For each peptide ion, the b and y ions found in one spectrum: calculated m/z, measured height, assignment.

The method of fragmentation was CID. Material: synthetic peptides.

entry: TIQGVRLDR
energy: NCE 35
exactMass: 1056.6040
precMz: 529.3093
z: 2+
peaks:
- {mz: 175.119, intensity: 33, ion: "y1"}
- {mz: 215.139, intensity: 4, ion: "b2"}
- {mz: 280.169, intensity: 1, ion: "y4++"}
- {mz: 290.146, intensity: 5, ion: "y2"}
- {mz: 328.198, intensity: 1, ion: "b6++"}
- {mz: 343.198, intensity: 2, ion: "b3"}
- {mz: 358.214, intensity: 3, ion: "y6++"}
- {mz: 400.219, intensity: 2, ion: "b4"}
- {mz: 403.230, intensity: 6, ion: "y3"}
- {mz: 422.243, intensity: 16, ion: "y7++"}
- {mz: 442.253, intensity: 1, ion: "b8++"}
- {mz: 478.785, intensity: 6, ion: "y8++"}
- {mz: 499.287, intensity: 5, ion: "b5"}
- {mz: 559.331, intensity: 1, ion: "y4"}
- {mz: 655.389, intensity: 8, ion: "b6"}
- {mz: 658.399, intensity: 1, ion: "y5"}
- {mz: 715.421, intensity: 3, ion: "y6"}
- {mz: 768.473, intensity: 3, ion: "b7"}
- {mz: 843.480, intensity: 2, ion: "y7"}
- {mz: 883.500, intensity: 100, ion: "b8"}
- {mz: 956.564, intensity: 1, ion: "y8"}

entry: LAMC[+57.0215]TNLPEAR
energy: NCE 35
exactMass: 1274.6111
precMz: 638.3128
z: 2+
peaks:
- {mz: 185.128, intensity: 1, ion: "b2"}
- {mz: 246.156, intensity: 8, ion: "y2"}
- {mz: 293.171, intensity: 1, ion: "y5++"}
- {mz: 316.169, intensity: 4, ion: "b3"}
- {mz: 350.193, intensity: 1, ion: "y6++"}
- {mz: 375.199, intensity: 4, ion: "y3"}
- {mz: 472.251, intensity: 100, ion: "y4"}
- {mz: 476.200, intensity: 7, ion: "b4"}
- {mz: 480.732, intensity: 9, ion: "y8++"}
- {mz: 546.252, intensity: 84, ion: "y9++"}
- {mz: 577.247, intensity: 5, ion: "b5"}
- {mz: 581.771, intensity: 8, ion: "y10++"}
- {mz: 585.336, intensity: 25, ion: "y5"}
- {mz: 691.290, intensity: 8, ion: "b6"}
- {mz: 699.378, intensity: 21, ion: "y6"}
- {mz: 800.426, intensity: 37, ion: "y7"}
- {mz: 804.374, intensity: 34, ion: "b7"}
- {mz: 901.427, intensity: 1, ion: "b8"}
- {mz: 960.457, intensity: 27, ion: "y8"}
- {mz: 1030.470, intensity: 8, ion: "b9"}
- {mz: 1091.497, intensity: 9, ion: "y9"}
- {mz: 1101.507, intensity: 4, ion: "b10"}
- {mz: 1162.534, intensity: 1, ion: "y10"}

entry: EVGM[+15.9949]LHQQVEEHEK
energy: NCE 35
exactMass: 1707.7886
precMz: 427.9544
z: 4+
peaks:
- {mz: 138.410, intensity: 1, ion: "y3+++"}
- {mz: 147.113, intensity: 1, ion: "y1"}
- {mz: 181.424, intensity: 1, ion: "y4+++"}
- {mz: 207.111, intensity: 1, ion: "y3++"}
- {mz: 224.438, intensity: 1, ion: "y5+++"}
- {mz: 229.118, intensity: 1, ion: "b2"}
- {mz: 257.461, intensity: 1, ion: "y6+++"}
- {mz: 271.632, intensity: 2, ion: "y4++"}
- {mz: 276.155, intensity: 1, ion: "y2"}
- {mz: 286.140, intensity: 1, ion: "b3"}
- {mz: 300.147, intensity: 1, ion: "y7+++"}
- {mz: 342.833, intensity: 1, ion: "y8+++"}
- {mz: 385.688, intensity: 1, ion: "y6++"}
- {mz: 388.520, intensity: 13, ion: "y9+++"}
- {mz: 413.214, intensity: 1, ion: "y3"}
- {mz: 433.175, intensity: 1, ion: "b4"}
- {mz: 449.717, intensity: 1, ion: "y7++"}
- {mz: 470.221, intensity: 1, ion: "b8++"}
- {mz: 475.226, intensity: 10, ion: "y11+++"}
- {mz: 478.554, intensity: 1, ion: "b12+++"}
- {mz: 494.233, intensity: 100, ion: "y12+++"}
- {mz: 513.746, intensity: 2, ion: "y8++"}
- {mz: 519.755, intensity: 1, ion: "b9++"}
- {mz: 521.568, intensity: 2, ion: "b13+++"}
- {mz: 527.256, intensity: 1, ion: "y13+++"}
- {mz: 542.257, intensity: 2, ion: "y4"}
- {mz: 546.259, intensity: 1, ion: "b5"}
- {mz: 582.276, intensity: 2, ion: "y9++"}
- {mz: 584.277, intensity: 1, ion: "b10++"}
- {mz: 638.818, intensity: 1, ion: "y10++"}
- {mz: 648.798, intensity: 1, ion: "b11++"}
- {mz: 671.299, intensity: 3, ion: "y5"}
- {mz: 683.318, intensity: 1, ion: "b6"}
- {mz: 712.335, intensity: 1, ion: "y11++"}
- {mz: 717.328, intensity: 1, ion: "b12++"}
- {mz: 770.368, intensity: 1, ion: "y6"}
- {mz: 811.377, intensity: 1, ion: "b7"}
- {mz: 898.427, intensity: 1, ion: "y7"}
- {mz: 939.435, intensity: 1, ion: "b8"}

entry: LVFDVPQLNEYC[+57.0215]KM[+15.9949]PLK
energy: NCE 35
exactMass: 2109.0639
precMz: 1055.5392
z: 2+
peaks:
- {mz: 357.250, intensity: 5, ion: "y3"}
- {mz: 360.228, intensity: 1, ion: "b3"}
- {mz: 475.255, intensity: 14, ion: "b4"}
- {mz: 504.285, intensity: 3, ion: "y4"}
- {mz: 574.324, intensity: 7, ion: "b5"}
- {mz: 632.380, intensity: 2, ion: "y5"}
- {mz: 656.325, intensity: 1, ion: "y10++"}
- {mz: 671.376, intensity: 1, ion: "b6"}
- {mz: 720.355, intensity: 1, ion: "y11++"}
- {mz: 768.881, intensity: 58, ion: "y12++"}
- {mz: 792.411, intensity: 4, ion: "y6"}
- {mz: 799.435, intensity: 1, ion: "b7"}
- {mz: 803.900, intensity: 1, ion: "b13++"}
- {mz: 818.415, intensity: 58, ion: "y13++"}
- {mz: 875.929, intensity: 8, ion: "y14++"}
- {mz: 877.418, intensity: 1, ion: "b14++"}
- {mz: 912.519, intensity: 4, ion: "b8"}
- {mz: 925.944, intensity: 1, ion: "b15++"}
- {mz: 949.463, intensity: 16, ion: "y15++"}
- {mz: 955.474, intensity: 7, ion: "y7"}
- {mz: 982.486, intensity: 3, ion: "b16++"}
- {mz: 998.997, intensity: 3, ion: "y16++"}
- {mz: 1026.562, intensity: 2, ion: "b9"}
- {mz: 1084.517, intensity: 4, ion: "y8"}
- {mz: 1155.604, intensity: 2, ion: "b10"}
- {mz: 1198.559, intensity: 15, ion: "y9"}
- {mz: 1311.644, intensity: 8, ion: "y10"}
- {mz: 1318.668, intensity: 2, ion: "b11"}
- {mz: 1439.702, intensity: 4, ion: "y11"}
- {mz: 1478.698, intensity: 1, ion: "b12"}
- {mz: 1536.755, intensity: 100, ion: "y12"}
- {mz: 1606.793, intensity: 4, ion: "b13"}
- {mz: 1635.823, intensity: 3, ion: "y13"}
- {mz: 1750.850, intensity: 1, ion: "y14"}
- {mz: 1753.829, intensity: 7, ion: "b14"}
- {mz: 1897.919, intensity: 1, ion: "y15"}
- {mz: 1963.966, intensity: 1, ion: "b16"}

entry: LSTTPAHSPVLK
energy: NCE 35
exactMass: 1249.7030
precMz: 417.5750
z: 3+
peaks:
- {mz: 147.113, intensity: 1, ion: "y1"}
- {mz: 180.136, intensity: 1, ion: "y3++"}
- {mz: 201.123, intensity: 18, ion: "b2"}
- {mz: 228.663, intensity: 1, ion: "y4++"}
- {mz: 260.197, intensity: 1, ion: "y2"}
- {mz: 272.179, intensity: 1, ion: "y5++"}
- {mz: 302.171, intensity: 1, ion: "b3"}
- {mz: 340.708, intensity: 3, ion: "y6++"}
- {mz: 354.687, intensity: 1, ion: "b7++"}
- {mz: 359.265, intensity: 1, ion: "y3"}
- {mz: 376.227, intensity: 1, ion: "y7++"}
- {mz: 398.203, intensity: 1, ion: "b8++"}
- {mz: 403.219, intensity: 1, ion: "b4"}
- {mz: 424.753, intensity: 16, ion: "y8++"}
- {mz: 456.318, intensity: 1, ion: "y4"}
- {mz: 475.277, intensity: 10, ion: "y9++"}
- {mz: 496.264, intensity: 1, ion: "b10++"}
- {mz: 500.271, intensity: 1, ion: "b5"}
- {mz: 525.801, intensity: 100, ion: "y10++"}
- {mz: 543.350, intensity: 6, ion: "y5"}
- {mz: 569.317, intensity: 51, ion: "y11++"}
- {mz: 571.309, intensity: 1, ion: "b6"}
- {mz: 680.409, intensity: 1, ion: "y6"}
- {mz: 708.367, intensity: 1, ion: "b7"}
- {mz: 751.446, intensity: 1, ion: "y7"}
- {mz: 848.499, intensity: 2, ion: "y8"}
- {mz: 949.547, intensity: 1, ion: "y9"}
- {mz: 991.521, intensity: 1, ion: "b10"}

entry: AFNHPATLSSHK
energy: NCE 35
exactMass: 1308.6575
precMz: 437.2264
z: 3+
peaks:
- {mz: 147.113, intensity: 1, ion: "y1"}
- {mz: 186.106, intensity: 1, ion: "y3++"}
- {mz: 219.113, intensity: 9, ion: "b2"}
- {mz: 229.622, intensity: 2, ion: "y4++"}
- {mz: 284.137, intensity: 1, ion: "b5++"}
- {mz: 284.172, intensity: 1, ion: "y2"}
- {mz: 286.164, intensity: 3, ion: "y5++"}
- {mz: 319.656, intensity: 1, ion: "b6++"}
- {mz: 333.156, intensity: 1, ion: "b3"}
- {mz: 336.687, intensity: 2, ion: "y6++"}
- {mz: 370.180, intensity: 3, ion: "b7++"}
- {mz: 371.204, intensity: 3, ion: "y3"}
- {mz: 372.206, intensity: 1, ion: "y7++"}
- {mz: 420.732, intensity: 9, ion: "y8++"}
- {mz: 426.722, intensity: 3, ion: "b8++"}
- {mz: 458.236, intensity: 18, ion: "y4"}
- {mz: 470.215, intensity: 3, ion: "b4"}
- {mz: 470.238, intensity: 3, ion: "b9++"}
- {mz: 489.262, intensity: 8, ion: "y9++"}
- {mz: 546.283, intensity: 100, ion: "y10++"}
- {mz: 567.267, intensity: 1, ion: "b5"}
- {mz: 571.320, intensity: 5, ion: "y5"}
- {mz: 582.283, intensity: 2, ion: "b11++"}
- {mz: 619.817, intensity: 21, ion: "y11++"}
- {mz: 638.305, intensity: 2, ion: "b6"}
- {mz: 672.367, intensity: 3, ion: "y6"}
- {mz: 739.352, intensity: 5, ion: "b7"}
- {mz: 743.405, intensity: 1, ion: "y7"}
- {mz: 840.457, intensity: 7, ion: "y8"}
- {mz: 852.436, intensity: 1, ion: "b8"}
- {mz: 939.468, intensity: 1, ion: "b9"}
- {mz: 977.516, intensity: 1, ion: "y9"}
- {mz: 1026.500, intensity: 1, ion: "b10"}

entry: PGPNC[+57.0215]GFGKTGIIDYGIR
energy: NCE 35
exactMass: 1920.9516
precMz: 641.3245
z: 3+
peaks:
- {mz: 252.134, intensity: 1, ion: "b3"}
- {mz: 288.203, intensity: 4, ion: "y2"}
- {mz: 312.161, intensity: 2, ion: "y5++"}
- {mz: 345.224, intensity: 8, ion: "y3"}
- {mz: 366.177, intensity: 9, ion: "b4"}
- {mz: 425.245, intensity: 6, ion: "y7++"}
- {mz: 458.211, intensity: 7, ion: "b9++"}
- {mz: 504.280, intensity: 8, ion: "y9++"}
- {mz: 508.288, intensity: 100, ion: "y4"}
- {mz: 526.208, intensity: 9, ion: "b5"}
- {mz: 537.245, intensity: 8, ion: "b11++"}
- {mz: 568.327, intensity: 6, ion: "y10++"}
- {mz: 583.229, intensity: 21, ion: "b6"}
- {mz: 593.787, intensity: 18, ion: "b12++"}
- {mz: 596.838, intensity: 23, ion: "y11++"}
- {mz: 623.315, intensity: 96, ion: "y5"}
- {mz: 650.329, intensity: 5, ion: "b13++"}
- {mz: 670.372, intensity: 3, ion: "y12++"}
- {mz: 698.883, intensity: 21, ion: "y13++"}
- {mz: 707.843, intensity: 55, ion: "b14++"}
- {mz: 730.298, intensity: 36, ion: "b7"}
- {mz: 736.399, intensity: 91, ion: "y6"}
- {mz: 778.898, intensity: 11, ion: "y14++"}
- {mz: 787.319, intensity: 17, ion: "b8"}
- {mz: 789.375, intensity: 9, ion: "b15++"}
- {mz: 817.885, intensity: 7, ion: "b16++"}
- {mz: 835.920, intensity: 7, ion: "y15++"}
- {mz: 849.483, intensity: 18, ion: "y7"}
- {mz: 874.427, intensity: 7, ion: "b17++"}
- {mz: 884.446, intensity: 35, ion: "y16++"}
- {mz: 906.504, intensity: 51, ion: "y8"}
- {mz: 912.957, intensity: 46, ion: "y17++"}
- {mz: 915.414, intensity: 40, ion: "b9"}
- {mz: 1007.552, intensity: 38, ion: "y9"}
- {mz: 1073.483, intensity: 1, ion: "b11"}
- {mz: 1135.647, intensity: 4, ion: "y10"}
- {mz: 1186.567, intensity: 1, ion: "b12"}
- {mz: 1192.668, intensity: 1, ion: "y11"}
- {mz: 1299.651, intensity: 1, ion: "b13"}
- {mz: 1396.758, intensity: 1, ion: "y13"}

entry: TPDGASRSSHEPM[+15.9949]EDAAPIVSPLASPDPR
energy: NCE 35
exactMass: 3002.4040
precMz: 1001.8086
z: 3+
peaks:
- {mz: 343.167, intensity: 1, ion: "b7++"}
- {mz: 371.156, intensity: 1, ion: "b4"}
- {mz: 378.206, intensity: 1, ion: "y7++"}
- {mz: 387.199, intensity: 1, ion: "y3"}
- {mz: 430.199, intensity: 1, ion: "b9++"}
- {mz: 442.193, intensity: 1, ion: "b5"}
- {mz: 470.248, intensity: 1, ion: "y9++"}
- {mz: 484.251, intensity: 2, ion: "y4"}
- {mz: 498.728, intensity: 2, ion: "b10++"}
- {mz: 529.225, intensity: 1, ion: "b6"}
- {mz: 563.250, intensity: 2, ion: "b11++"}
- {mz: 571.283, intensity: 7, ion: "y5"}
- {mz: 576.325, intensity: 1, ion: "y11++"}
- {mz: 642.321, intensity: 2, ion: "y6"}
- {mz: 660.370, intensity: 3, ion: "y13++"}
- {mz: 685.294, intensity: 6, ion: "b13++"}
- {mz: 685.326, intensity: 6, ion: "b7"}
- {mz: 749.815, intensity: 8, ion: "b14++"}
- {mz: 753.402, intensity: 2, ion: "y15++"}
- {mz: 755.405, intensity: 6, ion: "y7"}
- {mz: 772.358, intensity: 2, ion: "b8"}
- {mz: 807.328, intensity: 23, ion: "b15++"}
- {mz: 842.847, intensity: 22, ion: "b16++"}
- {mz: 852.457, intensity: 17, ion: "y8"}
- {mz: 859.390, intensity: 4, ion: "b9"}
- {mz: 878.366, intensity: 100, ion: "b17++"}
- {mz: 891.441, intensity: 4, ion: "y17++"}
- {mz: 926.892, intensity: 16, ion: "b18++"}
- {mz: 939.489, intensity: 48, ion: "y9"}
- {mz: 939.967, intensity: 48, ion: "y18++"}
- {mz: 983.434, intensity: 70, ion: "b19++"}
- {mz: 996.449, intensity: 1, ion: "b10"}
- {mz: 1032.968, intensity: 14, ion: "b20++"}
- {mz: 1038.558, intensity: 18, ion: "y10"}
- {mz: 1073.018, intensity: 2, ion: "y20++"}
- {mz: 1076.484, intensity: 9, ion: "b21++"}
- {mz: 1116.534, intensity: 5, ion: "y21++"}
- {mz: 1125.011, intensity: 7, ion: "b22++"}
- {mz: 1125.492, intensity: 33, ion: "b11"}
- {mz: 1151.642, intensity: 6, ion: "y11"}
- {mz: 1160.050, intensity: 2, ion: "y22++"}
- {mz: 1181.553, intensity: 6, ion: "b23++"}
- {mz: 1222.545, intensity: 2, ion: "b12"}
- {mz: 1248.695, intensity: 83, ion: "y12"}
- {mz: 1281.616, intensity: 2, ion: "y24++"}
- {mz: 1309.114, intensity: 2, ion: "b26++"}
- {mz: 1317.135, intensity: 1, ion: "y25++"}
- {mz: 1319.732, intensity: 9, ion: "y13"}
- {mz: 1345.646, intensity: 3, ion: "y26++"}
- {mz: 1369.580, intensity: 5, ion: "b13"}
- {mz: 1390.769, intensity: 7, ion: "y14"}
- {mz: 1403.159, intensity: 1, ion: "y27++"}
- {mz: 1415.153, intensity: 3, ion: "b28++"}
- {mz: 1451.685, intensity: 1, ion: "y28++"}
- {mz: 1505.796, intensity: 2, ion: "y15"}
- {mz: 1613.650, intensity: 2, ion: "b15"}
- {mz: 1634.838, intensity: 1, ion: "y16"}
- {mz: 1684.687, intensity: 2, ion: "b16"}
- {mz: 1755.724, intensity: 7, ion: "b17"}

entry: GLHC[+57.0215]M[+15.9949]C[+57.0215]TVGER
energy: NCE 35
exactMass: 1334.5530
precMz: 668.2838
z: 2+
peaks:
- {mz: 281.153, intensity: 1, ion: "y5++"}
- {mz: 304.162, intensity: 1, ion: "y2"}
- {mz: 308.123, intensity: 18, ion: "b5++"}
- {mz: 308.172, intensity: 18, ion: "b3"}
- {mz: 361.169, intensity: 11, ion: "y6++"}
- {mz: 361.183, intensity: 11, ion: "y3"}
- {mz: 388.138, intensity: 1, ion: "b6++"}
- {mz: 434.686, intensity: 1, ion: "y7++"}
- {mz: 460.251, intensity: 4, ion: "y4"}
- {mz: 468.202, intensity: 6, ion: "b4"}
- {mz: 488.196, intensity: 1, ion: "b8++"}
- {mz: 514.702, intensity: 2, ion: "y8++"}
- {mz: 516.707, intensity: 1, ion: "b9++"}
- {mz: 561.299, intensity: 19, ion: "y5"}
- {mz: 581.228, intensity: 1, ion: "b10++"}
- {mz: 583.231, intensity: 100, ion: "y9++"}
- {mz: 615.238, intensity: 16, ion: "b5"}
- {mz: 721.330, intensity: 7, ion: "y6"}
- {mz: 775.268, intensity: 3, ion: "b6"}
- {mz: 868.365, intensity: 12, ion: "y7"}
- {mz: 876.316, intensity: 4, ion: "b7"}
- {mz: 975.385, intensity: 7, ion: "b8"}
- {mz: 1028.396, intensity: 28, ion: "y8"}
- {mz: 1032.406, intensity: 4, ion: "b9"}
- {mz: 1161.449, intensity: 6, ion: "b10"}
- {mz: 1165.455, intensity: 1, ion: "y9"}

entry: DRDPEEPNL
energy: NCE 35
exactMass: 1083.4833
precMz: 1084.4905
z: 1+
peaks:
- {mz: 343.198, intensity: 3, ion: "y3"}
- {mz: 387.162, intensity: 24, ion: "b3"}
- {mz: 472.240, intensity: 1, ion: "y4"}
- {mz: 484.215, intensity: 1, ion: "b4"}
- {mz: 601.283, intensity: 1, ion: "y5"}
- {mz: 613.258, intensity: 19, ion: "b5"}
- {mz: 698.336, intensity: 7, ion: "y6"}
- {mz: 742.300, intensity: 52, ion: "b6"}
- {mz: 813.362, intensity: 2, ion: "y7"}
- {mz: 839.353, intensity: 2, ion: "b7"}
- {mz: 953.396, intensity: 7, ion: "b8"}
- {mz: 969.464, intensity: 100, ion: "y8"}

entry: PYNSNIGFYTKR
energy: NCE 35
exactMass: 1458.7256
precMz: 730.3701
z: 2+
peaks:
- {mz: 261.123, intensity: 6, ion: "b2"}
- {mz: 303.214, intensity: 3, ion: "y2"}
- {mz: 375.166, intensity: 12, ion: "b3"}
- {mz: 386.211, intensity: 1, ion: "y6++"}
- {mz: 404.262, intensity: 10, ion: "y3"}
- {mz: 462.198, intensity: 5, ion: "b4"}
- {mz: 499.775, intensity: 2, ion: "y8++"}
- {mz: 543.291, intensity: 6, ion: "y9++"}
- {mz: 567.325, intensity: 20, ion: "y4"}
- {mz: 576.241, intensity: 19, ion: "b5"}
- {mz: 600.312, intensity: 42, ion: "y10++"}
- {mz: 643.314, intensity: 39, ion: "b11++"}
- {mz: 681.844, intensity: 33, ion: "y11++"}
- {mz: 689.325, intensity: 26, ion: "b6"}
- {mz: 714.393, intensity: 13, ion: "y5"}
- {mz: 746.347, intensity: 1, ion: "b7"}
- {mz: 771.415, intensity: 100, ion: "y6"}
- {mz: 884.499, intensity: 32, ion: "y7"}
- {mz: 893.415, intensity: 2, ion: "b8"}
- {mz: 998.542, intensity: 20, ion: "y8"}
- {mz: 1056.479, intensity: 1, ion: "b9"}
- {mz: 1085.574, intensity: 25, ion: "y9"}
- {mz: 1157.526, intensity: 2, ion: "b10"}
- {mz: 1199.617, intensity: 30, ion: "y10"}
- {mz: 1285.621, intensity: 6, ion: "b11"}
- {mz: 1362.680, intensity: 4, ion: "y11"}

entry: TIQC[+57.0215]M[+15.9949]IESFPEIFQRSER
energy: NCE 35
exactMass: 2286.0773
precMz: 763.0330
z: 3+
peaks:
- {mz: 215.139, intensity: 1, ion: "b2"}
- {mz: 274.151, intensity: 1, ion: "y4++"}
- {mz: 304.162, intensity: 1, ion: "y2"}
- {mz: 338.180, intensity: 1, ion: "y5++"}
- {mz: 343.198, intensity: 3, ion: "b3"}
- {mz: 391.194, intensity: 1, ion: "y3"}
- {mz: 411.714, intensity: 2, ion: "y6++"}
- {mz: 468.257, intensity: 4, ion: "y7++"}
- {mz: 503.228, intensity: 4, ion: "b4"}
- {mz: 547.295, intensity: 1, ion: "y4"}
- {mz: 581.304, intensity: 15, ion: "y9++"}
- {mz: 650.264, intensity: 4, ion: "b5"}
- {mz: 654.838, intensity: 7, ion: "y10++"}
- {mz: 675.353, intensity: 2, ion: "y5"}
- {mz: 698.354, intensity: 29, ion: "y11++"}
- {mz: 819.418, intensity: 27, ion: "y13++"}
- {mz: 822.422, intensity: 1, ion: "y6"}
- {mz: 892.935, intensity: 26, ion: "y14++"}
- {mz: 935.506, intensity: 2, ion: "y7"}
- {mz: 972.951, intensity: 78, ion: "y15++"}
- {mz: 979.422, intensity: 1, ion: "b8"}
- {mz: 992.469, intensity: 1, ion: "b16++"}
- {mz: 1036.980, intensity: 100, ion: "y16++"}
- {mz: 1064.548, intensity: 1, ion: "y8"}
- {mz: 1093.522, intensity: 2, ion: "y17++"}
- {mz: 1126.491, intensity: 2, ion: "b9"}
- {mz: 1161.601, intensity: 1, ion: "y9"}
- {mz: 1223.543, intensity: 1, ion: "b10"}
- {mz: 1308.670, intensity: 1, ion: "y10"}
- {mz: 1352.586, intensity: 1, ion: "b11"}
- {mz: 1465.670, intensity: 1, ion: "b12"}
- {mz: 1612.739, intensity: 1, ion: "b13"}
- {mz: 1740.797, intensity: 1, ion: "b14"}

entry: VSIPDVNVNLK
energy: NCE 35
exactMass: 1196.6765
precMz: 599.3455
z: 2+
peaks:
- {mz: 187.108, intensity: 2, ion: "b2"}
- {mz: 260.197, intensity: 1, ion: "y2"}
- {mz: 294.179, intensity: 1, ion: "y5++"}
- {mz: 300.192, intensity: 3, ion: "b3"}
- {mz: 374.240, intensity: 1, ion: "y3"}
- {mz: 397.245, intensity: 1, ion: "b4"}
- {mz: 401.227, intensity: 1, ion: "y7++"}
- {mz: 449.753, intensity: 59, ion: "y8++"}
- {mz: 473.308, intensity: 3, ion: "y4"}
- {mz: 506.295, intensity: 54, ion: "y9++"}
- {mz: 512.271, intensity: 1, ion: "b5"}
- {mz: 549.811, intensity: 2, ion: "y10++"}
- {mz: 587.351, intensity: 5, ion: "y5"}
- {mz: 611.340, intensity: 1, ion: "b6"}
- {mz: 686.420, intensity: 3, ion: "y6"}
- {mz: 725.383, intensity: 1, ion: "b7"}
- {mz: 801.446, intensity: 2, ion: "y7"}
- {mz: 824.451, intensity: 1, ion: "b8"}
- {mz: 898.499, intensity: 100, ion: "y8"}
- {mz: 938.494, intensity: 1, ion: "b9"}
- {mz: 1011.583, intensity: 2, ion: "y9"}
- {mz: 1051.578, intensity: 1, ion: "b10"}
- {mz: 1098.615, intensity: 1, ion: "y10"}

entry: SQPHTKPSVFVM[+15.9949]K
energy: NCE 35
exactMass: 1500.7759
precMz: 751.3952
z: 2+
peaks:
- {mz: 216.098, intensity: 2, ion: "b2"}
- {mz: 294.148, intensity: 3, ion: "y2"}
- {mz: 313.151, intensity: 1, ion: "b3"}
- {mz: 393.217, intensity: 3, ion: "y3"}
- {mz: 412.223, intensity: 1, ion: "y7++"}
- {mz: 450.210, intensity: 2, ion: "b4"}
- {mz: 476.270, intensity: 3, ion: "y8++"}
- {mz: 540.285, intensity: 2, ion: "y4"}
- {mz: 551.257, intensity: 5, ion: "b5"}
- {mz: 639.353, intensity: 1, ion: "y5"}
- {mz: 643.850, intensity: 100, ion: "y11++"}
- {mz: 678.342, intensity: 7, ion: "b12++"}
- {mz: 679.352, intensity: 9, ion: "b6"}
- {mz: 776.405, intensity: 1, ion: "b7"}
- {mz: 823.438, intensity: 16, ion: "y7"}
- {mz: 863.437, intensity: 1, ion: "b8"}
- {mz: 951.533, intensity: 7, ion: "y8"}
- {mz: 962.505, intensity: 4, ion: "b9"}
- {mz: 1052.581, intensity: 9, ion: "y9"}
- {mz: 1109.574, intensity: 3, ion: "b10"}
- {mz: 1189.640, intensity: 3, ion: "y10"}
- {mz: 1208.642, intensity: 8, ion: "b11"}
- {mz: 1286.693, intensity: 9, ion: "y11"}
- {mz: 1355.678, intensity: 2, ion: "b12"}